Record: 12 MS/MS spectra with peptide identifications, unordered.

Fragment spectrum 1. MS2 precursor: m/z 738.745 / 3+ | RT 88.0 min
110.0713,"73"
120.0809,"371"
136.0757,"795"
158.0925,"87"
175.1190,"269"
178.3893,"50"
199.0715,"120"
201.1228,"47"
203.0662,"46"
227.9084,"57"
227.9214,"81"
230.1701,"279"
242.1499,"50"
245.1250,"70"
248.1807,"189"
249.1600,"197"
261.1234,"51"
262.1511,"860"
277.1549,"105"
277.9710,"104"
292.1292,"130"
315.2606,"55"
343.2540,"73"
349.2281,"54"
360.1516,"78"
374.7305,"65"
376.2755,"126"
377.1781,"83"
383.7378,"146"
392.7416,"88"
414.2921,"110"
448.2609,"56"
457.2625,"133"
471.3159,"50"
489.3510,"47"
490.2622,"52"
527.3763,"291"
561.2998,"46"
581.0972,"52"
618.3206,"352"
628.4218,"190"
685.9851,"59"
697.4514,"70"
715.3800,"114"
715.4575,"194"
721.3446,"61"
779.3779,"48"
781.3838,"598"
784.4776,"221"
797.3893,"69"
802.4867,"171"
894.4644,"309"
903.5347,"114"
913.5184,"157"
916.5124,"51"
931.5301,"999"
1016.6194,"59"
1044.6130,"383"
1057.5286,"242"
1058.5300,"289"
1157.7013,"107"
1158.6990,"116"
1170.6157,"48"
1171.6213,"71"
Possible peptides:
#1 [TMT6plex]-IALTSSELLYIYGALDSR | high, 99%
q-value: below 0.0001
Peak labels:
y1	175.1190
y2	262.1511
y3	377.1781
y4	490.2622
y5	561.2998
y6	618.3206
y7	781.3838
y8	894.4644
y9	1057.5286
y10	1170.6157
b1	343.2540
b2	414.2921
b3	527.3763
b4	628.4218
b5	715.4575
b6	802.4867
b7	931.5301
b8	1044.6130
b9	1157.7013
y1-NH3	158.0925
y2-NH3	245.1250
y3-NH3	360.1516
b5-H2O	697.4514
b6-H2O	784.4776
b7-H2O	913.5184
a1	315.2606
a7	903.5347
a8	1016.6194
internal-DS	203.0662
internal-GAL	242.1499
internal-LY-CO	249.1600
internal-LY	277.1549
internal-YGA	292.1292
imm Y	136.0757
intact tag	230.1701
y9 iso1	1058.5300
b9 iso1	1158.6990

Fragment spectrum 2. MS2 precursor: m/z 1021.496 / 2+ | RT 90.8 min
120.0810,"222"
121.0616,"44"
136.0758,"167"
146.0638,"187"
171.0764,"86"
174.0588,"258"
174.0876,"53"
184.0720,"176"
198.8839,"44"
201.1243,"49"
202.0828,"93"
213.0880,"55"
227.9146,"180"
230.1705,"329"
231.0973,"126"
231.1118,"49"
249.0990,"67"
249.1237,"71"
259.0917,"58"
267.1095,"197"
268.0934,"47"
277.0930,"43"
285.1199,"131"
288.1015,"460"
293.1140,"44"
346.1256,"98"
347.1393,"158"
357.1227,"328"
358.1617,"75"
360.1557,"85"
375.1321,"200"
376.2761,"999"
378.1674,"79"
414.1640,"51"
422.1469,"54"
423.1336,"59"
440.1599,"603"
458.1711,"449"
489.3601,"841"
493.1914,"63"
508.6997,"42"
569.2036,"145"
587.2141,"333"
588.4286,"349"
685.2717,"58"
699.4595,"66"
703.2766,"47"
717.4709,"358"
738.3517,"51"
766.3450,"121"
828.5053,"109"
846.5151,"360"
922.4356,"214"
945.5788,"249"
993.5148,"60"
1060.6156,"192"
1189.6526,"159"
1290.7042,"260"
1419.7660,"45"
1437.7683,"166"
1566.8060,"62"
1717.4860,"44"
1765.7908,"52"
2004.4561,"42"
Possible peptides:
#1 [Acetyl]-MNSTEFTEDVEEVLK[TMT6plex] | high, 99%
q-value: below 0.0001
Peak labels:
y1	376.2761
y2	489.3601
y3	588.4286
y4	717.4709
y5	846.5151
y6	945.5788
y7	1060.6156
y8	1189.6526
y9	1290.7042
y10	1437.7683
y11	1566.8060
b1	174.0588
b2	288.1015
b3	375.1321
y4-H2O	699.4595
y5-H2O	828.5053
y10-H2O	1419.7660
b3-H2O	357.1227
b4-H2O	458.1711
b5-H2O	587.2141
a1	146.0638
a3	347.1393
internal-NS-CO	174.0876
internal-NS-H2O	184.0720
internal-NS	202.0828
internal-TE-H2O	213.0880
internal-TE	231.0973
internal-FT-H2O	231.1118
internal-FT	249.1237
internal-EE	259.0917
internal-TED	346.1256
internal-VEE	358.1617
internal-TEF-H2O	360.1557
internal-TEF	378.1674
internal-FTED	493.1914
imm F	120.0810
intact tag	230.1705

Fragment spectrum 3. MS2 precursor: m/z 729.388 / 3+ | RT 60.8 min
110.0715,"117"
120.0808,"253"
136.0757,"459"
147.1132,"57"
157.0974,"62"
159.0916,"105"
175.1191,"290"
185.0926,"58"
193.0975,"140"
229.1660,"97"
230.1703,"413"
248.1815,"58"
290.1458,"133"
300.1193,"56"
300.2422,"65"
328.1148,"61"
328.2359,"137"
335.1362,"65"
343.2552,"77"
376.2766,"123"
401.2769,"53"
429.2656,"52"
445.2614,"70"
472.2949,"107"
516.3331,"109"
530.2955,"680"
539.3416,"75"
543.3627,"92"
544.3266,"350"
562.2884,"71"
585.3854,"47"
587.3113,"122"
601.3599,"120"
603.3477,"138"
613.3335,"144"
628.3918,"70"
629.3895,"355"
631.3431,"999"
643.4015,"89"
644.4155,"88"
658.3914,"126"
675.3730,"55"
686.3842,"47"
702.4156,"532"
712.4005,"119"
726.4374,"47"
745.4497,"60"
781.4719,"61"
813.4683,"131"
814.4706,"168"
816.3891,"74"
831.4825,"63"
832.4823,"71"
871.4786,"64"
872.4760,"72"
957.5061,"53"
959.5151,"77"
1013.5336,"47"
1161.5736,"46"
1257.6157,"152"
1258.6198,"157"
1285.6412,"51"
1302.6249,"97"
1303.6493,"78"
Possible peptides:
#1 [TMT6plex]-GTGVVTSVPSDSPDDIAALR | fairly high, 90%
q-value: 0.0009
Peak labels:
y1	175.1191
y5	543.3627
y6	658.3914
y9	957.5061
b3	445.2614
b4	544.3266
b5	643.4015
b7	831.4825
b6-H2O	726.4374
b7-H2O	813.4683
a4	516.3331
intact tag	230.1703

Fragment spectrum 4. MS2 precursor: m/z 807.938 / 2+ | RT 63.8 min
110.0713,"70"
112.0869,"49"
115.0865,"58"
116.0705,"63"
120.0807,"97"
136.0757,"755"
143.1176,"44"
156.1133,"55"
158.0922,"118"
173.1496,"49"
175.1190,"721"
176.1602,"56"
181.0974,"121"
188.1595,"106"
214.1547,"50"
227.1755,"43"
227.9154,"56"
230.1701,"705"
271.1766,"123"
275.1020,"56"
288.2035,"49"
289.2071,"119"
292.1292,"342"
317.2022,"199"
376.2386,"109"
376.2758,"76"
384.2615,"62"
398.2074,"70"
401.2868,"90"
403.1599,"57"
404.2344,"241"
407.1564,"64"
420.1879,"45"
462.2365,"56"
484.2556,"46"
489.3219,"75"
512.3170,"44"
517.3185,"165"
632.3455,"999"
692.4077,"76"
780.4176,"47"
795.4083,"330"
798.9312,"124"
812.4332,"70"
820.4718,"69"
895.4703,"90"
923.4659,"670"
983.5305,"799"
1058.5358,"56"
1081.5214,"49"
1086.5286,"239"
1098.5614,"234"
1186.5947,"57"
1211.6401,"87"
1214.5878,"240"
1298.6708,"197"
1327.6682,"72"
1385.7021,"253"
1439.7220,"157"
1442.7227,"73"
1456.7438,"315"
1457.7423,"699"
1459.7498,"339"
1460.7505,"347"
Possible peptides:
#1 [TMT6plex]-SSIDYQYQLLR | high, 99%
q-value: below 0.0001
Peak labels:
y1	175.1190
y2	288.2035
y3	401.2868
y5	692.4077
y6	820.4718
y7	983.5305
y8	1098.5614
y9	1211.6401
y10	1298.6708
b1	317.2022
b2	404.2344
b3	517.3185
b4	632.3455
b5	795.4083
b6	923.4659
b7	1086.5286
b8	1214.5878
b9	1327.6682
y1-NH3	158.0922
y2-NH3	271.1766
y3-NH3	384.2615
y4-NH3	512.3170
y8-NH3	1081.5214
a1	289.2071
a2	376.2386
a3	489.3219
a6	895.4703
a7	1058.5358
a8	1186.5947
prec-H2O++	798.9312
internal-LL	227.1755
internal-YQ	292.1292
internal-DYQ	407.1564
internal-QYQ	420.1879
imm R-NH3	112.0869
imm Y	136.0757
intact tag	230.1701

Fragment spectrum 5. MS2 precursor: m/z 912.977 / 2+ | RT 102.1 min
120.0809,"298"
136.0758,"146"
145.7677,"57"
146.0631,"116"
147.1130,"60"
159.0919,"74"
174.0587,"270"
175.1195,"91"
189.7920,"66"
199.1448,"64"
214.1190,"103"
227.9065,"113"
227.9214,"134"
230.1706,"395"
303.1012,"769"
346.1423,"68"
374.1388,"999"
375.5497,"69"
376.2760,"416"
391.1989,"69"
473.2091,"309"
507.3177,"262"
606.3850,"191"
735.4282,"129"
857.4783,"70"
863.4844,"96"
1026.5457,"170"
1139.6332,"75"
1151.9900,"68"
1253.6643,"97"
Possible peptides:
#1 [Acetyl]-MEAVVNLYQEVMK[TMT6plex] | high, 99%
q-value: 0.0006
Peak labels:
y1	376.2760
y2	507.3177
y3	606.3850
y4	735.4282
y5	863.4844
y6	1026.5457
y7	1139.6332
b1	174.0587
b2	303.1012
b3	374.1388
b4	473.2091
a1	146.0631
a3	346.1423
internal-VV	199.1448
internal-VN	214.1190
internal-NLY	391.1989
imm Y	136.0758
intact tag	230.1706

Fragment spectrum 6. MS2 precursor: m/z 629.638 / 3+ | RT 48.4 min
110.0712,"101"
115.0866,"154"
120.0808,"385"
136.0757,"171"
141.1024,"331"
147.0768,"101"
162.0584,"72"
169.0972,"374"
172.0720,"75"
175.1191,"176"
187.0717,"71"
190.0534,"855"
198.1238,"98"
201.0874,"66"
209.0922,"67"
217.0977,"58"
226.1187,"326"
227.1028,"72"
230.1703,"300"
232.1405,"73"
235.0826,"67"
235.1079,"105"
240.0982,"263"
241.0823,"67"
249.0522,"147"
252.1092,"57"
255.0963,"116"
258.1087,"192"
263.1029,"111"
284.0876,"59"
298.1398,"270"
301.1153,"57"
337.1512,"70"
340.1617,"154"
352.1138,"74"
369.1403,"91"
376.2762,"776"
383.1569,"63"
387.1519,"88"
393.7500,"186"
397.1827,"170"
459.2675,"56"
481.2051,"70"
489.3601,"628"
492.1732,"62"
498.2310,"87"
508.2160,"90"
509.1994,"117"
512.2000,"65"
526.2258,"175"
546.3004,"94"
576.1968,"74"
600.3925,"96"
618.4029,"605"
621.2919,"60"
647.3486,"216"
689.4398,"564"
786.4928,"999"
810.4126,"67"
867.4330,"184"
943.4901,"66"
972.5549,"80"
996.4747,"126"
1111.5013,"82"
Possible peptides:
#1 [Acetyl]-M[Oxidation]EQEPQNGEPAEIK[TMT6plex] | high, 99%
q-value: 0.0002
Peak labels:
y1	376.2762
y2	489.3601
y3	618.4029
y4	689.4398
y5	786.4928
y5++	393.7500
y7	972.5549
b1	190.0534
b4	576.1968
y3-H2O	600.3925
y10-H2O++	647.3486
b2-CH4SO	255.0963
b3-CH4SO	383.1569
b4-CH4SO	512.2000
a1	162.0584
internal-PA-CO	141.1024
internal-PA	169.0972
internal-NG	172.0720
internal-GE	187.0717
internal-PQ-CO	198.1238
internal-AE	201.0874
internal-EP-H2O	209.0922
internal-PQ	226.1187
internal-EP	227.1028
internal-EQ-H2O	240.0982
internal-EQ	258.1087
internal-EPA	298.1398
internal-NGE	301.1153
internal-PQN	340.1617
internal-EQE-H2O	369.1403
internal-EQE	387.1519
internal-PQNG	397.1827
internal-PQNGE	526.2258
intact tag	230.1703

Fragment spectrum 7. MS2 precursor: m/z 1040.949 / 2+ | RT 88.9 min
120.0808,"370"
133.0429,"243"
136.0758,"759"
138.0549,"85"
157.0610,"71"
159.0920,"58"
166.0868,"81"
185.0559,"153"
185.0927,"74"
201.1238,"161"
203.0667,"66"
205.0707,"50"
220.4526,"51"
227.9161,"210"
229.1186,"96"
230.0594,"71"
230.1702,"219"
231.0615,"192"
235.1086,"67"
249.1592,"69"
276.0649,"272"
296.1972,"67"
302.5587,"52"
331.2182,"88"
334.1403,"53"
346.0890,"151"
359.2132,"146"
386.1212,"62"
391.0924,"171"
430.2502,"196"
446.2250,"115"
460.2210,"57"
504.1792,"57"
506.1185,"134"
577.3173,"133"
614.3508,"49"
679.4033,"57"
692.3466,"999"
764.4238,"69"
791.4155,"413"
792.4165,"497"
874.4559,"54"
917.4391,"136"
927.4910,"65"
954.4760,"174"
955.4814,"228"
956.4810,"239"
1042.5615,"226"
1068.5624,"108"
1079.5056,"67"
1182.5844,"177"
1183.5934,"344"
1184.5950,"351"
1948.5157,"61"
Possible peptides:
#1 [TMT6plex]-EAFDVYLDIC[Carbamidomethyl]DDDDF | high, 99%
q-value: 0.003
Peak labels:
y1	166.0868
b1	359.2132
b2	430.2502
b3	577.3173
b4	692.3466
b5	791.4155
b6	954.4760
b8	1182.5844
a1	331.2182
internal-AFD	334.1403
internal-DDD	346.0890
internal-C[Carbamidomethyl]DD	391.0924
internal-DIC[Carbamidomethyl]D	504.1792
internal-C[Carbamidomethyl]DDD	506.1185
imm F	120.0808
imm C(cam)	133.0429
imm Y	136.0758
intact tag	230.1702

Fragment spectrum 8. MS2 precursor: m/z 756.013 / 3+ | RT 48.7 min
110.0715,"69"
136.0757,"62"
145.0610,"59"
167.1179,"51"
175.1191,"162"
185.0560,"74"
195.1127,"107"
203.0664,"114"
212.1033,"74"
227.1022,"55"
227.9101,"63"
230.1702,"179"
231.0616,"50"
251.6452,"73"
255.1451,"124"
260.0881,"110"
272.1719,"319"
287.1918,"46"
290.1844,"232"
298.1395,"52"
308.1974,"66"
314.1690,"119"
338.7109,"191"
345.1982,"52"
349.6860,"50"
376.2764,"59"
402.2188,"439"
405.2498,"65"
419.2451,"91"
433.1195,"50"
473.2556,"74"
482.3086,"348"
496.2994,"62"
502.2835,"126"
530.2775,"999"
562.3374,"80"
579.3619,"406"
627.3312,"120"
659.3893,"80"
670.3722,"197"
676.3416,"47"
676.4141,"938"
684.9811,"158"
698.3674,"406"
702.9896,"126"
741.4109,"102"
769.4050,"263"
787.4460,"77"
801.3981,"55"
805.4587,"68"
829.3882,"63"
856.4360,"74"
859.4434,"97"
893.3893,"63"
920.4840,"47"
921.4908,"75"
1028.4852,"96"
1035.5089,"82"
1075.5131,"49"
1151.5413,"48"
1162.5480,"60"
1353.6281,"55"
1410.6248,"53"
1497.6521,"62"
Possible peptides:
#1 [TMT6plex]-DQM[Oxidation]EGSPNSSESFEHIAR | fairly high, 90%
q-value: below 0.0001
Peak labels:
y1	175.1191
y4	496.2994
y7	859.4434
y9	1075.5131
y10	1162.5480
b1	345.1982
b2	473.2556
b6	893.3893
b6-CH4SO	829.3882
imm H	110.0715
intact tag	230.1702

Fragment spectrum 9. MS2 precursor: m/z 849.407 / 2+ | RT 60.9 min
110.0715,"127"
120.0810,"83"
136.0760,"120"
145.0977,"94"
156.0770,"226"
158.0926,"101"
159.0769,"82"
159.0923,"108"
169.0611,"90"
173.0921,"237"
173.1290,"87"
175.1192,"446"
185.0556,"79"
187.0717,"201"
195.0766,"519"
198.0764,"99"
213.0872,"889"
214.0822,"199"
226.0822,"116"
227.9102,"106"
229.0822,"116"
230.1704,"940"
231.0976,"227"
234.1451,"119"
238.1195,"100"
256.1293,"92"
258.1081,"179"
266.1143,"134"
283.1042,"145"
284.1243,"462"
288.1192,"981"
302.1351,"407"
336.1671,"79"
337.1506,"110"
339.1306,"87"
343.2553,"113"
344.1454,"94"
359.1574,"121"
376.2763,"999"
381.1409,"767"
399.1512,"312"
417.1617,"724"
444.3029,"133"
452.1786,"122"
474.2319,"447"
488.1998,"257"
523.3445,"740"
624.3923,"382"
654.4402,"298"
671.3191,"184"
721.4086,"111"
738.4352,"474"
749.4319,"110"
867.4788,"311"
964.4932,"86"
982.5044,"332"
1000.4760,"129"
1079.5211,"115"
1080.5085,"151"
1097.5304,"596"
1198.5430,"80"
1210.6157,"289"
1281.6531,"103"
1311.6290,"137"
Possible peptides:
#1 [Acetyl]-STADALDDENTFK[TMT6plex] | high, 99%
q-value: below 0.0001
Peak labels:
y1	376.2763
y2	523.3445
y3	624.3923
y4	738.4352
y5	867.4788
y6	982.5044
y7	1097.5304
y8	1210.6157
y9	1281.6531
b2	231.0976
b3	302.1351
b4	417.1617
b5	488.1998
y4-NH3	721.4086
y6-H2O	964.4932
y7-H2O	1079.5211
y7-NH3	1080.5085
b2-H2O	213.0872
b3-H2O	284.1243
b4-H2O	399.1512
internal-TA-CO	145.0977
internal-AD-CO	159.0769
internal-TA	173.0921
internal-AD	187.0717
internal-ADA	258.1081
internal-TAD	288.1192
internal-LDD	344.1454
internal-TADA	359.1574
imm F	120.0810
intact tag	230.1704

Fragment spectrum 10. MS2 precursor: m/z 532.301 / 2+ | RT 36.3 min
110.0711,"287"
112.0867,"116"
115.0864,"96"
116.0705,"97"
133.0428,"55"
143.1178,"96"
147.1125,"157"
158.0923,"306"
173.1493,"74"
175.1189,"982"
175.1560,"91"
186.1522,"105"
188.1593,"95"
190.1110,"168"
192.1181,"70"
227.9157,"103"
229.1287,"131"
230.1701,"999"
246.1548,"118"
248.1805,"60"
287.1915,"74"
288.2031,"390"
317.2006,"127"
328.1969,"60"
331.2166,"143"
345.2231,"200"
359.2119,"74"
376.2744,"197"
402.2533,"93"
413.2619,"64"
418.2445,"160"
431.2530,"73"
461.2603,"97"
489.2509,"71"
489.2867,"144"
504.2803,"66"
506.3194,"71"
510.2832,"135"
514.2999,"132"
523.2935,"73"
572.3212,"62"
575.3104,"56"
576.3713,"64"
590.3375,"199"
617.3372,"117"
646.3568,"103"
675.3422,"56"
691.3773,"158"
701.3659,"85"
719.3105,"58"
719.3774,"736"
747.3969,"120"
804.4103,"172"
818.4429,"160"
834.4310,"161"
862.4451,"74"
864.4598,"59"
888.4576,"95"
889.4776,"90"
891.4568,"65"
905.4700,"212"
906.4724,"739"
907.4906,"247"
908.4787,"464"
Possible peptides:
#1 [TMT6plex]-STATEVAR | high, 99%
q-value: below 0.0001
Peak labels:
y1	175.1189
y2	246.1548
y3	345.2231
y5	575.3104
y6	646.3568
y7	747.3969
b1	317.2006
b2	418.2445
b3	489.2867
b4	590.3375
b5	719.3774
b6	818.4429
b7	889.4776
y1-NH3	158.0923
y2-NH3	229.1287
y3-NH3	328.1969
b4-H2O	572.3212
b5-H2O	701.3659
a5	691.3773
prec-H2O++	523.2935
imm R-NH3	112.0867
intact tag	230.1701

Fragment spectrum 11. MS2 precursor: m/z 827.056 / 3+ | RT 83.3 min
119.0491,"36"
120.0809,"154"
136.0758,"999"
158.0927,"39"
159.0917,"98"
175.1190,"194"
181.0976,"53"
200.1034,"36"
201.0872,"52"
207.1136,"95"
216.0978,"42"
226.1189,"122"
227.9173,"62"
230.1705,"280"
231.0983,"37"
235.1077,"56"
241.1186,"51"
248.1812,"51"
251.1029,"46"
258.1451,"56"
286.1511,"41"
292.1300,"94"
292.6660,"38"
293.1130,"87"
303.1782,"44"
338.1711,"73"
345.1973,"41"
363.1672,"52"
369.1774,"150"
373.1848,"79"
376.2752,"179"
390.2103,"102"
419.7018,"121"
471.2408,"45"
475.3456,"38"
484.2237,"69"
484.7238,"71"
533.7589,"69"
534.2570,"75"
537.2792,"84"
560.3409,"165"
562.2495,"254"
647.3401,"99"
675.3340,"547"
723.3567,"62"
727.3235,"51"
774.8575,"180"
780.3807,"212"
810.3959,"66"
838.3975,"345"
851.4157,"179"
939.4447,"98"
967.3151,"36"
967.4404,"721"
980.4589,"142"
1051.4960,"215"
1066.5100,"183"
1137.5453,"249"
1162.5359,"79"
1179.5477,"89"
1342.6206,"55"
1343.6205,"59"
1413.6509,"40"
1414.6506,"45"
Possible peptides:
#1 [TMT6plex]-DGC[Carbamidomethyl]LYEVAYQAEAGWFSQR | high, 99%
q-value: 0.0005
Peak labels:
y1	175.1190
y2	303.1782
y3	390.2103
y4	537.2792
y5	723.3567
y6	780.3807
y7	851.4157
y8	980.4589
y9	1051.4960
y10	1179.5477
y11	1342.6206
y12	1413.6509
b1	345.1973
b3	562.2495
b4	675.3340
b5	838.3975
b6	967.4404
b7	1066.5100
b8	1137.5453
y1-NH3	158.0927
y2-NH3	286.1511
y3-NH3	373.1848
y10-NH3	1162.5359
a3	534.2570
a4	647.3401
a6	939.4447
internal-QA	200.1034
internal-AE	201.0872
internal-AY-CO	207.1136
internal-SQ	216.0978
internal-AY	235.1077
internal-YQ	292.1300
internal-YE	293.1130
internal-AYQ	363.1672
imm F	120.0809
imm Y	136.0758
imm W	159.0917
intact tag	230.1705
y11 iso1	1343.6205
y12 iso1	1414.6506

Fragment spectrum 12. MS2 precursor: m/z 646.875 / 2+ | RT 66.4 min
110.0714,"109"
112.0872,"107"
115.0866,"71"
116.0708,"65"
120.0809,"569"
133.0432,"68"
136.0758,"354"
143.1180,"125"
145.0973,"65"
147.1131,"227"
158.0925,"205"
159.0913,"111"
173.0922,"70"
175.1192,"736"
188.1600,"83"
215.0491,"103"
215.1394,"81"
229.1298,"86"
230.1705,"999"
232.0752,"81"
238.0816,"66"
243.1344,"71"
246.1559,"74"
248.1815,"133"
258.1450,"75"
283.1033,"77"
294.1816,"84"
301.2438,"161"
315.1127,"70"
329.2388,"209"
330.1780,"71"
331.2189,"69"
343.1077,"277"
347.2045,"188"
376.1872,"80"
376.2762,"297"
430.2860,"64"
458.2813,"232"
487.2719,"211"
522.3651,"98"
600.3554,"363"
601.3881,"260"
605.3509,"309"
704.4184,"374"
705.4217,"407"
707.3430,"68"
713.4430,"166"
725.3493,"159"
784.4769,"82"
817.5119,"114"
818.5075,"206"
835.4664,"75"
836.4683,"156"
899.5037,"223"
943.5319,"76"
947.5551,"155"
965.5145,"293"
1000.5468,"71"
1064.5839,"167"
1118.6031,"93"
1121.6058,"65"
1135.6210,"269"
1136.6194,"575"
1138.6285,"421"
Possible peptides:
#1 [TMT6plex]-VEFVIETAR | high, 99%
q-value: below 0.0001
Peak labels:
y1	175.1192
y2	246.1559
y3	347.2045
y7	835.4664
b1	329.2388
b2	458.2813
b3	605.3509
b4	704.4184
y1-NH3	158.0925
y2-NH3	229.1298
y3-NH3	330.1780
a1	301.2438
a2	430.2860
internal-EFV	376.1872
imm R-NH3	112.0872
imm F	120.0809
intact tag	230.1705

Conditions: The sample was taken from Homo sapiens. The study asks how N-glycosylation and ER quality control factors limit plasma membrane trafficking of PMP22 and its Charcot-Marie-Tooth disease variants. Myc-tagged wild type, glycosylation-deficient N41Q and unstable L16P PMP22 were expressed in HEK293 cells and co-immunoprecipitated with anti-myc beads; interacting proteins were quantified by TMT 6-plex against mock (untagged) controls. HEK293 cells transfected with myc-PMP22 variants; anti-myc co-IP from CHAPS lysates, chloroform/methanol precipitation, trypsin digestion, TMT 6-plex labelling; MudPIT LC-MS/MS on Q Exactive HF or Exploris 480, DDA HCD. For digestion, trypsin was used. Fragmentation used: HCD.